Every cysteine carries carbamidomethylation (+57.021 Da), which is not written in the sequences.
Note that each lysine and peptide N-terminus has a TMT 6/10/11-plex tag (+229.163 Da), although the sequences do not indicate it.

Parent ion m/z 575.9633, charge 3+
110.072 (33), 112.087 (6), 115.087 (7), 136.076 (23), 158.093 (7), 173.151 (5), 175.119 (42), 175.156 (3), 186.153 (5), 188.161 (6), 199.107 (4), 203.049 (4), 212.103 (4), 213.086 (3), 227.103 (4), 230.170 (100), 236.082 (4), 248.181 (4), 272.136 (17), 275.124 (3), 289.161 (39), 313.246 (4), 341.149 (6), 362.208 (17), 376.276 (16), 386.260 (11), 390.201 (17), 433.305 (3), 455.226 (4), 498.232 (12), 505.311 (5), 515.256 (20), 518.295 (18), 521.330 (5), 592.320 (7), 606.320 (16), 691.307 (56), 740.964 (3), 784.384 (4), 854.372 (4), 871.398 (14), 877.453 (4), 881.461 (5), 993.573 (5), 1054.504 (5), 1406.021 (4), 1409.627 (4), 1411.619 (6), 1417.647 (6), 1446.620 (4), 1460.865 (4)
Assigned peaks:
- y1, 175.119
- y2, 289.161
- y4, 515.256
- y6 2+, 518.295
- b1, 390.201
- b3, 691.307
- b4, 854.372
- b5 2+, 606.320
- y1-NH3, 158.093
- y2-NH3, 272.136
- y4-NH3, 498.232
- a1, 362.208
- int. PE-CO, 199.107
- int. PE, 227.103
- int. YK, 521.330
- R-NH3 immonium, 112.087
- Y immonium, 136.076
- whole tag, 230.170
Putative IDs:
  CWDYKPENR (prob. 0.99)
PTMs: only the fixed ones; Mass error: -1.7 ppm; Cleavages seen: 6 of 8; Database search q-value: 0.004; Protein: Tyrosine-protein kinase Fer (FER, P16591); Location: 796-804; Neutral mass: 1724.868 Da; Stretches of unproven order: W2-D3, P6-E7

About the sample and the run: The analysed material came from Homo sapiens. Sample details: material: lysate mix of HEK293, K-562, HepG2 cells and placenta; method: kinobeads pull-down, TMT labelled. Peptides were generated by digestion with trypsin.